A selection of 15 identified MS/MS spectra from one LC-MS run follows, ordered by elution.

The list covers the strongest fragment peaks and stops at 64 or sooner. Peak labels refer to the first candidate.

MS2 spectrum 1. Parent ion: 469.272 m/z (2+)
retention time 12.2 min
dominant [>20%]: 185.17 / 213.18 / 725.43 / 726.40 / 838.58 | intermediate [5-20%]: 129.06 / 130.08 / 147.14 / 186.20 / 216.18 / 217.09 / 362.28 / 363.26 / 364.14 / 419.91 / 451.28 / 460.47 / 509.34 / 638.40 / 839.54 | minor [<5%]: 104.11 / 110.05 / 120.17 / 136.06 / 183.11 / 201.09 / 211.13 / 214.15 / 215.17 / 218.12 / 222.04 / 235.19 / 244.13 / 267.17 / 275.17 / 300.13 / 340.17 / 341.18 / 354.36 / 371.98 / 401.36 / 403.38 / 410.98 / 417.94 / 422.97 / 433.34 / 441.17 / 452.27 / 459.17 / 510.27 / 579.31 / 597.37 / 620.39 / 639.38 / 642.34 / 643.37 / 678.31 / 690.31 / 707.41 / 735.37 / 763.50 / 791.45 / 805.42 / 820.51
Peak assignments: 147.14: y1, 275.17: y2, 362.28: y3, 509.34: y4, 638.40: y5, 725.43: y6, 363.26: y6 2+, 838.58: y7, 419.91: y7 2+, 213.18: b2, 300.13: b3, 791.45: b7, 129.06: y1-H2O, 707.41: y6-H2O, 820.51: y7-H2O, 185.17: a2, 460.47: parent-H2O 2+, 120.17: imm F, 510.27: y4 isotope, 639.38: y5 isotope, 726.40: y6 isotope, 839.54: y7 isotope
Sequence: VLSEFSKK [confident, 99%]
Share of listed intensity explained: 75%
Measured neutral mass: 936.529 Da

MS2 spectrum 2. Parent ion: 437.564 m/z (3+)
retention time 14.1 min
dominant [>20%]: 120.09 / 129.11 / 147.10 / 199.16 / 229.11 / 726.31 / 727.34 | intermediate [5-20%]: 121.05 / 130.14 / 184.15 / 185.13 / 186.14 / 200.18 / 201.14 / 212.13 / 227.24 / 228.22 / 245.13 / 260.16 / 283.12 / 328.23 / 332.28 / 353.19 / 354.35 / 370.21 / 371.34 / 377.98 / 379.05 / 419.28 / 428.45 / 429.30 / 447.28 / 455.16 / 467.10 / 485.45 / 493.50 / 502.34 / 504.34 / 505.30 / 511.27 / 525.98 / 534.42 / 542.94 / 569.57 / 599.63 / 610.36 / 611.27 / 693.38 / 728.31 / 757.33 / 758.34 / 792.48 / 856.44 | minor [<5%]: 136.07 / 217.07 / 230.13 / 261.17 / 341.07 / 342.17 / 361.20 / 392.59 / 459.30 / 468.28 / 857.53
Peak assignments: 147.10: y1, 332.28: y3, 447.28: y4, 610.36: y5, 757.33: y6, 856.44: y7, 542.94: y9 2+, 227.24: b2, 129.11: y1-H2O, 199.16: a2, 136.07: imm Y, 611.27: y5 isotope, 758.34: y6 isotope, 857.53: y7 isotope
Sequence: LINNVM[Oxidation]YDGKK [confident, 99%]
Share of listed intensity explained: 28%
Measured neutral mass: 1309.670 Da

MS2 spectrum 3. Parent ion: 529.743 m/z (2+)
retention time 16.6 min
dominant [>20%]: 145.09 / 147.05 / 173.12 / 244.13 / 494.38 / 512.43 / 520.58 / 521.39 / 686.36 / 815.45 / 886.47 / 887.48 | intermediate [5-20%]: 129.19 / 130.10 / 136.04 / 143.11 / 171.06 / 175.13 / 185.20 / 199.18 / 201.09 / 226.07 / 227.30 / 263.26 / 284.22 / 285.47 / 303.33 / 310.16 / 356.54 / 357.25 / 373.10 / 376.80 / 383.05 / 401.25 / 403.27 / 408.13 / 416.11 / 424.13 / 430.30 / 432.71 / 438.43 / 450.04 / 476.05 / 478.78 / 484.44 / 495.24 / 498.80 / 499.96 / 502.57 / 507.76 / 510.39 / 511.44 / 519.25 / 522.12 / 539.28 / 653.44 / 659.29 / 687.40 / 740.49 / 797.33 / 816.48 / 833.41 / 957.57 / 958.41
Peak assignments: 147.05: y1, 310.16: y2, 424.13: y3, 539.28: y4, 686.36: y5, 815.45: y6, 886.47: y7, 957.57: y8, 173.12: b2, 244.13: b3, 373.10: b4, 129.19: y1-H2O, 797.33: y6-H2O, 226.07: b3-H2O, 145.09: a2, 136.04: imm Y, 687.40: y5 isotope, 816.48: y6 isotope, 887.48: y7 isotope, 958.41: y8 isotope
Sequence: TAAEFDNYK [confident, 99%]
Share of listed intensity explained: 53%
Measured neutral mass: 1057.471 Da

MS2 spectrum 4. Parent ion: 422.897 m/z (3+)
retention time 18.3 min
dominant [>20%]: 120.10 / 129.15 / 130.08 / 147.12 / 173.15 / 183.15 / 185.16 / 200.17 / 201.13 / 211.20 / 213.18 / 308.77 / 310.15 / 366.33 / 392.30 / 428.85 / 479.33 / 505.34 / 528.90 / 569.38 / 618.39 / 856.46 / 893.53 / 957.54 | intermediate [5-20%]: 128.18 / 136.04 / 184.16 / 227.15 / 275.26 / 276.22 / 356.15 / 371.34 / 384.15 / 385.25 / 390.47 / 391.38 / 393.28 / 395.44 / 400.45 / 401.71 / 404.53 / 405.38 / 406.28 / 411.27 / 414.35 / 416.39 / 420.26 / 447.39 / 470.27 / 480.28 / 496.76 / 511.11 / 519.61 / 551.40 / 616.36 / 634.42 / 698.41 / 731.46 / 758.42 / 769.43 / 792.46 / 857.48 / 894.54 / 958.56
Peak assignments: 147.12: y1, 275.26: y2, 769.43: y6, 856.46: y7, 428.85: y7 2+, 957.54: y8, 479.33: y8 2+, 528.90: y9 2+, 211.20: b2, 310.15: b3, 411.27: b4, 496.76: b9 2+, 129.15: y1-H2O, 414.35: b8-H2O 2+, 183.15: a2, 551.40: b6-H2O or y4-H2O, 569.38: y4 or b6, 698.41: y5 or b7, 120.10: imm F, 857.48: y7 isotope, 958.56: y8 isotope
Sequence: PLVTSAEM[Oxidation]FKK [confident, 99%]
Share of listed intensity explained: 45%
Measured neutral mass: 1265.669 Da

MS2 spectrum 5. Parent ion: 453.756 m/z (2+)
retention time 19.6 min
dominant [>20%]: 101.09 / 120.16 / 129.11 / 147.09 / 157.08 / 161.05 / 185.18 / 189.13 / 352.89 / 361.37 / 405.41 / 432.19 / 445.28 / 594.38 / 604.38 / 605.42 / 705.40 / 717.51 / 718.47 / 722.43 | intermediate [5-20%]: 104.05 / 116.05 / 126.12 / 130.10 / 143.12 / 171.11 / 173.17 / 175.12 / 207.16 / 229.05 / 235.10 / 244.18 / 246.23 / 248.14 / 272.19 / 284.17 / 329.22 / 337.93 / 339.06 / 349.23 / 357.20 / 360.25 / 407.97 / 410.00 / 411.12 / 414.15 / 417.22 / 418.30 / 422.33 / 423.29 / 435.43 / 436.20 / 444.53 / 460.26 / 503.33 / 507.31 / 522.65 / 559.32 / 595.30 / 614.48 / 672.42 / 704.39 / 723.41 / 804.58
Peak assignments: 147.09: y1, 246.23: y2, 360.25: y3, 507.31: y4, 594.38: y5, 722.43: y6, 185.18: b2, 129.11: y1-H2O, 157.08: a2, 120.16: imm F, 595.30: y5 isotope, 723.41: y6 isotope
Sequence: ALQSFNVK [confident, 99%]
Share of listed intensity explained: 31%
Measured neutral mass: 905.497 Da

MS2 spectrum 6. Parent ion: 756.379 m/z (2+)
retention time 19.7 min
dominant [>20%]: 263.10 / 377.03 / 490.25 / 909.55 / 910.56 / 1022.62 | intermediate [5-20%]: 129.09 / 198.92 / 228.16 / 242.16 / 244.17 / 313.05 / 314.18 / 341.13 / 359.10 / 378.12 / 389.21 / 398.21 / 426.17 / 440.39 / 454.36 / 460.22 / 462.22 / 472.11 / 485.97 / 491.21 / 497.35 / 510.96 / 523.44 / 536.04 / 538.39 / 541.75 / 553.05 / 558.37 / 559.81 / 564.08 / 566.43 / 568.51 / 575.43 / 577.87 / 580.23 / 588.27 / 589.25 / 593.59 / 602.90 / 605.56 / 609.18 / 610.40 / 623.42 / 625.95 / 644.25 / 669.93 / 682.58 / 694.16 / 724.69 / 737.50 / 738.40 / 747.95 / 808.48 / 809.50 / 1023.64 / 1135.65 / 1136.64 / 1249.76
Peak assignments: 389.21: y4, 460.22: y5, 623.42: y6, 737.50: y7, 808.48: y8, 909.55: y9, 1022.62: y10, 1135.65: y11, 568.51: y11 2+, 1249.76: y12, 263.10: b2, 377.03: b3, 490.25: b4, 129.09: y1-H2O, 359.10: b3-H2O, 472.11: b4-H2O, 462.22: a4, 575.43: a5, 378.12: b3 isotope, 491.21: b4 isotope, 809.50: y8 isotope, 910.56: y9 isotope, 1023.64: y10 isotope, 1136.64: y11 isotope
Sequence: M[Oxidation]DNLITANYAGGKK [confident, 99%]
Share of listed intensity explained: 61%
Measured neutral mass: 1510.743 Da

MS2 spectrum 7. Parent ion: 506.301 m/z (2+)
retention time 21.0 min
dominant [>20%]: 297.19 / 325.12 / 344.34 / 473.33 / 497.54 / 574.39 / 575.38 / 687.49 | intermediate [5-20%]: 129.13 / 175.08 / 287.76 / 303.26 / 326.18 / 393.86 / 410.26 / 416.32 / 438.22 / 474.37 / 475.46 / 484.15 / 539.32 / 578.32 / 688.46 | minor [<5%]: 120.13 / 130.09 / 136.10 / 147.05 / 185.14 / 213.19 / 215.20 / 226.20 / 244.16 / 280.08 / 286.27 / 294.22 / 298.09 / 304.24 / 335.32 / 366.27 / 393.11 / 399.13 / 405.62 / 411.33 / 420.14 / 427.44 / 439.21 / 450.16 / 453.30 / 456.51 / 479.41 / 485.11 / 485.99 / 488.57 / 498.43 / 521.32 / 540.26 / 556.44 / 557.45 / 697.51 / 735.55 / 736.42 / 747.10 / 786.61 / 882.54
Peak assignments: 175.08: y1, 303.26: y2, 416.32: y3, 473.33: y4, 574.39: y5, 287.76: y5 2+, 687.49: y6, 344.34: y6 2+, 786.61: y7, 393.86: y7 2+, 226.20: b2, 325.12: b3, 438.22: b4, 539.32: b5, 556.44: y5-H2O, 557.45: y5-NH3, 882.54: y8-H2O, 521.32: b5-H2O, 578.32: b6-H2O, 297.19: a3, 410.26: a4 or b8-H2O 2+, 497.54: parent-H2O 2+, 439.21: b4 isotope, 474.37: y4 isotope, 540.26: b5 isotope, 575.38: y5 isotope, 688.46: y6 isotope
Sequence: [Gln->pyro-Glu]-QNVITGIKR [confident, 99%]
Share of listed intensity explained: 80%
Measured neutral mass: 1010.587 Da

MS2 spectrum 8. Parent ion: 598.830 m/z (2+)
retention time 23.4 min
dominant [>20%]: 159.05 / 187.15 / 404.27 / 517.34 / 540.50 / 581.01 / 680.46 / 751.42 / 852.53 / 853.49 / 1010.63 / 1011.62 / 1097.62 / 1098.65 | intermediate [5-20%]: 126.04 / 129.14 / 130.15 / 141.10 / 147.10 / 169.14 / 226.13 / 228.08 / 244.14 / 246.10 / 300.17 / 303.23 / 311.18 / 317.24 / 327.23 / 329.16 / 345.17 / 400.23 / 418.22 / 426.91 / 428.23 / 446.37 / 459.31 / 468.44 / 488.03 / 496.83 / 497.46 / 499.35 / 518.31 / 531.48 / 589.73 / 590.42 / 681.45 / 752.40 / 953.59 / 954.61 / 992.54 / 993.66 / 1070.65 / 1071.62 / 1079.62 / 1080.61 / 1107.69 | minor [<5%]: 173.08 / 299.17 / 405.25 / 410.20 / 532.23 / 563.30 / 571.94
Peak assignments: 147.10: y1, 246.10: y2, 303.23: y3, 404.27: y4, 680.46: y6, 751.42: y7, 852.53: y8, 426.91: y8 2+, 953.59: y9, 1010.63: y10, 1097.62: y11, 187.15: b2, 244.14: b3, 345.17: b4, 446.37: b5, 129.14: y1-H2O, 468.44: y9-H2O 2+, 992.54: y10-H2O, 496.83: y10-H2O 2+, 1079.62: y11-H2O, 540.50: y11-H2O 2+, 169.14: b2-H2O, 226.13: b3-H2O, 327.23: b4-H2O, 428.23: b5-H2O, 159.05: a2, 317.24: a4, 517.34: y5 or b6, 589.73: parent-H2O 2+, 405.25: y4 isotope, 681.45: y6 isotope, 752.40: y7 isotope, 853.49: y8 isotope, 954.61: y9 isotope, 1011.62: y10 isotope, 1098.65: y11 isotope
Sequence: VSGTTAYLTGVK [confident, 99%]
Share of listed intensity explained: 79%
Measured neutral mass: 1195.645 Da

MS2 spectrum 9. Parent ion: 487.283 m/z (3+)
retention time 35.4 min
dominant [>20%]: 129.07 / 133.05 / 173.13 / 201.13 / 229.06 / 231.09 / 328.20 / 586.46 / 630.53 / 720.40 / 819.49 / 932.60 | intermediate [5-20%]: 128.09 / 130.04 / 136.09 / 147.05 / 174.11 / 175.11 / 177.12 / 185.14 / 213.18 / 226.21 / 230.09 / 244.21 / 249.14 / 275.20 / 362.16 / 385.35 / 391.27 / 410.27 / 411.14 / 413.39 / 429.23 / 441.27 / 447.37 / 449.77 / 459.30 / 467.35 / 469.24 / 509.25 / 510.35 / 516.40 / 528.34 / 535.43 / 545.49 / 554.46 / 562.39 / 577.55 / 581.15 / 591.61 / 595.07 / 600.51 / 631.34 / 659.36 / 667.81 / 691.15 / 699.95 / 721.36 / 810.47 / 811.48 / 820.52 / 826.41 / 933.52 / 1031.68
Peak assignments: 147.05: y1, 275.20: y2, 447.37: y4, 562.39: y5, 720.40: y7, 819.49: y8, 410.27: y8 2+, 932.60: y9, 1031.68: y10, 516.40: y10 2+, 581.15: y11 2+, 630.53: y12 2+, 201.13: b2, 429.23: b4, 528.34: b5, 449.77: b9 2+, 129.07: y1-H2O, 411.14: b4-H2O, 173.13: a2, 721.36: y7 isotope, 820.52: y8 isotope, 933.52: y9 isotope
Sequence: TVVEVLVGTDATKK [confident, 99%]
Share of listed intensity explained: 48%
Measured neutral mass: 1458.827 Da

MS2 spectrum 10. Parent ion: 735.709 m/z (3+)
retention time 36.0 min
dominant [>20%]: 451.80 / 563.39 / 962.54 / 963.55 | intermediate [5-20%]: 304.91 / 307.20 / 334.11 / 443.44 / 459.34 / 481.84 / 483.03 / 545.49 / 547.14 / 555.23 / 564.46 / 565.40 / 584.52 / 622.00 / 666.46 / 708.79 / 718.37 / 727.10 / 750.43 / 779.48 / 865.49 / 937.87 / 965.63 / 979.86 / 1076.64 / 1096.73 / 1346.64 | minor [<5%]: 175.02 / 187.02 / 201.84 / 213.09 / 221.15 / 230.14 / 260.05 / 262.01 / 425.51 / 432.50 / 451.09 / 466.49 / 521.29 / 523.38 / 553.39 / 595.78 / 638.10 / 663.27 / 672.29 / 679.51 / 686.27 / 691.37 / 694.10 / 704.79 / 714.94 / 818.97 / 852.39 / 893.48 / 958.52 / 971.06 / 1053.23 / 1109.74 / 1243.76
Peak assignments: 521.29: y5, 750.43: y7, 865.49: y8, 962.54: y9, 481.84: y9 2+, 555.23: y10 2+, 553.39: b5, 666.46: b6, 965.63: b9, 1096.73: b10, 1243.76: b11, 963.55: y9 isotope
Sequence: LDKPVIIGEMM[Oxidation]PDTQSSSLK [probable, 95%]
Share of listed intensity explained: 30%
Measured neutral mass: 2204.105 Da

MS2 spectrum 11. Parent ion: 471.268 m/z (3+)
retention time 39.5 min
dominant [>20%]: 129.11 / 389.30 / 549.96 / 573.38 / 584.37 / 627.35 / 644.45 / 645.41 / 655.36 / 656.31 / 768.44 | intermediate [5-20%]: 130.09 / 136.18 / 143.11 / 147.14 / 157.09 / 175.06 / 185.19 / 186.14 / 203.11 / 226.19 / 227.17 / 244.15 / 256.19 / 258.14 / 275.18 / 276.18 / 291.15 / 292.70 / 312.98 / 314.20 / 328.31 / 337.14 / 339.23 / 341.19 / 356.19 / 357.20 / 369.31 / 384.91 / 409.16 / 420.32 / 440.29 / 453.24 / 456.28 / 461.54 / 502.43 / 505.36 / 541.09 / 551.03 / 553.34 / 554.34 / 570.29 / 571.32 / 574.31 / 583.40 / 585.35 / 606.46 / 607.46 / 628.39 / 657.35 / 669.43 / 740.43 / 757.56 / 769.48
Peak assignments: 147.14: y1, 276.18: y2, 389.30: y3, 502.43: y4, 573.38: y5, 644.45: y6, 757.56: y7, 584.37: b6, 292.70: b6 2+, 655.36: b7, 328.31: b7 2+, 768.44: b8, 384.91: b8 2+, 420.32: b9 2+, 129.11: y1-H2O, 337.14: b3-H2O, 453.24: b4-NH3, 258.14: b2 or y2-H2O, 574.31: y5 isotope, 585.35: b6 isotope, 645.41: y6 isotope, 656.31: b7 isotope, 769.48: b8 isotope
Sequence: TRPDGGALAAILEK [confident, 99%]
Share of listed intensity explained: 56%
Measured neutral mass: 1410.782 Da

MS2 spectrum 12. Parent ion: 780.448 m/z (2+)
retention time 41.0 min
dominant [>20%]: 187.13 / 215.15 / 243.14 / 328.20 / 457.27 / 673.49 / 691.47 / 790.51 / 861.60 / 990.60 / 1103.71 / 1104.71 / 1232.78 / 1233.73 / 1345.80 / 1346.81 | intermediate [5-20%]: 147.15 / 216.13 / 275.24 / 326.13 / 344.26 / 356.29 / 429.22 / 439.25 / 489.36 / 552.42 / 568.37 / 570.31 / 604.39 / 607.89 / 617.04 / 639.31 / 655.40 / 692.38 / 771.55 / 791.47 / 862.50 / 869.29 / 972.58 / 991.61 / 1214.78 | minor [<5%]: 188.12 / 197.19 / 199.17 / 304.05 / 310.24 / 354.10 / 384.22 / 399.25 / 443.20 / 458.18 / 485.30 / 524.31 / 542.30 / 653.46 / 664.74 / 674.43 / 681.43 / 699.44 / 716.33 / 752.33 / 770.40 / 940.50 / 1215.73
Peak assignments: 147.15: y1, 275.24: y2, 489.36: y4, 604.39: y5, 691.47: y6, 790.51: y7, 861.60: y8, 990.60: y9, 1103.71: y10, 1232.78: y11, 617.04: y11 2+, 1345.80: y12, 673.49: y12 2+, 215.15: b2, 328.20: b3, 457.27: b4, 570.31: b5, 699.44: b6, 770.40: b7, 972.58: y9-H2O, 1214.78: y11-H2O, 607.89: y11-H2O 2+, 197.19: b2-H2O, 310.24: b3-H2O, 439.25: b4-H2O, 552.42: b5-H2O, 681.43: b6-H2O, 187.13: a2, 429.22: a4, 542.30: a5, 771.55: parent-H2O 2+, 458.18: b4 isotope, 692.38: y6 isotope, 791.47: y7 isotope, 862.50: y8 isotope, 991.61: y9 isotope, 1104.71: y10 isotope, 1233.73: y11 isotope, 1346.81: y12 isotope
Sequence: TIIELEAVSDTLKK [confident, 99%]
Share of listed intensity explained: 85%
Measured neutral mass: 1558.881 Da

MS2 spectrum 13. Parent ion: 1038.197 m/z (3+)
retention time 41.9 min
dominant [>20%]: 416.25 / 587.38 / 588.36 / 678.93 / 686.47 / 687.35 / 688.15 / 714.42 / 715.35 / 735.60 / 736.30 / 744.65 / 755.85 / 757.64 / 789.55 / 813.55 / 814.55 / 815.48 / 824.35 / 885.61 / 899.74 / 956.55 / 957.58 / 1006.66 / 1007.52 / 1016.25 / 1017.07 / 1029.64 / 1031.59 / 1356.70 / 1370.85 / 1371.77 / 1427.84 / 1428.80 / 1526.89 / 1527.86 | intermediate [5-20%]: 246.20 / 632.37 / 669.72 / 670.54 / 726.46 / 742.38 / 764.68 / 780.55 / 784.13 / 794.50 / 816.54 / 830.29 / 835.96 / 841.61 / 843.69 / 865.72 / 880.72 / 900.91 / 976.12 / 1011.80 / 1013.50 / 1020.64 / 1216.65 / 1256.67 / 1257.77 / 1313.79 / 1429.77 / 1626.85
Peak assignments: 246.20: y2, 416.25: y4, 587.38: y6, 686.47: y7, 757.64: y8, 814.55: y9, 885.61: y10, 956.55: y11, 1313.79: y15, 1370.85: y16, 1427.84: y17, 714.42: y17 2+, 1526.89: y18, 813.55: y19 2+, 632.37: b7, 1031.59: b11, 1216.65: b13, 744.65: b16 2+, 843.69: b18 2+, 742.38: b8-H2O, 1013.50: b11-H2O, 1356.70: b15-H2O, 1256.67: y14 or b14-NH3, 588.36: y6 isotope, 687.35: y7 isotope, 815.48: y9 isotope, 1371.77: y16 isotope, 1428.80: y17 isotope, 1527.86: y18 isotope
Sequence: VTSSAADQTGLNAGTIVVGGGGDQAAGAVGNGIVK [confident, 99%]
Share of listed intensity explained: 55%
Measured neutral mass: 3111.569 Da

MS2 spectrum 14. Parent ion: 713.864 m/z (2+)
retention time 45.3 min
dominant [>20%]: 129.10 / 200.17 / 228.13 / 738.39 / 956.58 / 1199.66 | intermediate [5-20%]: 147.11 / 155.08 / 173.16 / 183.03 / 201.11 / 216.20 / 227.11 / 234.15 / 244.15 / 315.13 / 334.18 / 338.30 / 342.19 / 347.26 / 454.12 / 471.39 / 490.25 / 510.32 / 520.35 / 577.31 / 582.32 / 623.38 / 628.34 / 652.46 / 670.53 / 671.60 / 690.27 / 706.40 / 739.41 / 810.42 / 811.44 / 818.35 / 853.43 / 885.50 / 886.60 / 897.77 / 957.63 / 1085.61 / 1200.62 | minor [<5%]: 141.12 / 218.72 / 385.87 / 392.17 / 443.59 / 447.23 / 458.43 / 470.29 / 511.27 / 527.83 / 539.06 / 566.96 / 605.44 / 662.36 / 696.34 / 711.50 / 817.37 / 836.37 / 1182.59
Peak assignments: 147.11: y1, 234.15: y2, 347.26: y3, 510.32: y4, 623.38: y5, 738.39: y6, 885.50: y7, 956.58: y8, 1085.61: y9, 1199.66: y10, 228.13: b2, 342.19: b3, 471.39: b4, 129.10: y1-H2O, 216.20: y2-H2O, 605.44: y5-H2O, 1182.59: y10-NH3, 454.12: b4-NH3, 200.17: a2, 511.27: y4 isotope, 739.41: y6 isotope, 886.60: y7 isotope, 957.63: y8 isotope, 1200.62: y10 isotope
Sequence: NINEAFDIYLSK [confident, 99%]
Share of listed intensity explained: 61%
Measured neutral mass: 1425.713 Da

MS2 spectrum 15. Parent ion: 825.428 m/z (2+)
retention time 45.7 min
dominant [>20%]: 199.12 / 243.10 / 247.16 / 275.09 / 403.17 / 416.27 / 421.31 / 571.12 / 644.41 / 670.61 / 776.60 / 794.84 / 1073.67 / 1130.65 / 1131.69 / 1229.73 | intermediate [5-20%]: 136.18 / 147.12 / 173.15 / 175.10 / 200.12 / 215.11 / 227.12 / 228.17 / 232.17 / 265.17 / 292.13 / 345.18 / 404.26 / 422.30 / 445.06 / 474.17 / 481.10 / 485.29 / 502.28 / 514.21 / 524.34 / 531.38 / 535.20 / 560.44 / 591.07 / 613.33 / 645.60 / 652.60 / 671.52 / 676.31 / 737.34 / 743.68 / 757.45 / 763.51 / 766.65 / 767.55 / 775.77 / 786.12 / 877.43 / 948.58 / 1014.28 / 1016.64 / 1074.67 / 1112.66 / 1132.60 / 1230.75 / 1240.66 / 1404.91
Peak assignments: 175.10: y1, 232.17: y2, 345.18: y3, 416.27: y4, 531.38: y5, 644.41: y6, 757.45: y7, 1016.64: y10, 1073.67: y11, 1130.65: y12, 1229.73: y13, 421.31: b3, 215.11: y2-NH3, 1112.66: y12-H2O, 275.09: b2-H2O, 403.17: b3-H2O, 502.28: b4-H2O, 265.17: a2, 136.18: imm Y, 645.60: y6 isotope, 1074.67: y11 isotope, 1131.69: y12 isotope, 1230.75: y13 isotope
Sequence: EYQVGGSTALLDAIGR [confident, 99%]
Share of listed intensity explained: 45%
Measured neutral mass: 1648.841 Da

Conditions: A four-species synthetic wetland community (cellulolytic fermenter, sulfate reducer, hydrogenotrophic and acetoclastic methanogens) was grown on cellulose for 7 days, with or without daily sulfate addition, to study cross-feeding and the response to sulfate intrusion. Sample details: organism: Ruminiclostridium cellulolyticum + Desulfovibrio vulgaris + Methanospirillum hungatei + Methanosaeta concilii; strain: H10 + Hildenborough + JF-1 + GP6; material: cells (quad-culture cell pellet); medium: modified VM medium with 10 g/L cellulose. Enzyme: trypsin. The measurements used LTQ Orbitrap Elite as the mass spectrometer and HCD for fragmentation. MS2 resolution: low (0.5 m/z tolerance).